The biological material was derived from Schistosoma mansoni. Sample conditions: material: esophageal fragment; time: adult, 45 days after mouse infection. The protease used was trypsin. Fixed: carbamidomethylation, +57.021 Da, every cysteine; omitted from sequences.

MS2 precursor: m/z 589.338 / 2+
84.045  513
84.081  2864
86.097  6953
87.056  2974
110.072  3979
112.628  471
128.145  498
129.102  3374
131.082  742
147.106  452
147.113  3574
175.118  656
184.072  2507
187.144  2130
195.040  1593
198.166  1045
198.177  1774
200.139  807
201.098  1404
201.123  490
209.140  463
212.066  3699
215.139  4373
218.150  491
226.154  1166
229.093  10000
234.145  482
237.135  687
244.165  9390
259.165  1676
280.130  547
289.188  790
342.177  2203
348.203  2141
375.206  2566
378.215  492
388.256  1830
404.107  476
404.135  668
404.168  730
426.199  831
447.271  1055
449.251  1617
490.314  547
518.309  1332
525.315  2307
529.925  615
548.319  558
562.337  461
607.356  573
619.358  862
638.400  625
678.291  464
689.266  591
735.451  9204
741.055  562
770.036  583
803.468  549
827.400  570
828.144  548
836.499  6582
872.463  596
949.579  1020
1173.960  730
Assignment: NNITPLHVAAK [almost certain, 99%]
Modifications: none
Molecular formula: C52H88N16O15
Monoisotopic mass: 1176.6615 Da
Explained intensity: 69%
Bonds covered: 9 of 10
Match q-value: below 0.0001
Observed mass: 1176.661 Da
Order not fixed by the main ion series: none
Assignments: imm K-NH3 = 84.081; imm L/I = 86.097; a1 = 87.056; imm H = 110.072; y1-H2O = 129.102; y1 = 147.113; internal IT-CO = 187.144; y2-H2O = 200.139; a2 = 201.098; y2-NH3 = 201.123; internal HV-CO = 209.140; b2-NH3 = 212.066; internal IT = 215.139; y2 = 218.150; b2 = 229.093; internal HV = 237.135; y3 = 289.188; b3 = 342.177; internal PLH = 348.203; y4 = 388.256; b4-NH3 = 426.199; internal PLHV = 447.271; internal TPLH = 449.251; internal PLHVA = 518.309; y5 = 525.315; y6 = 638.400; y7 = 735.451; y8 = 836.499; b8-NH3 = 872.463; y9 = 949.579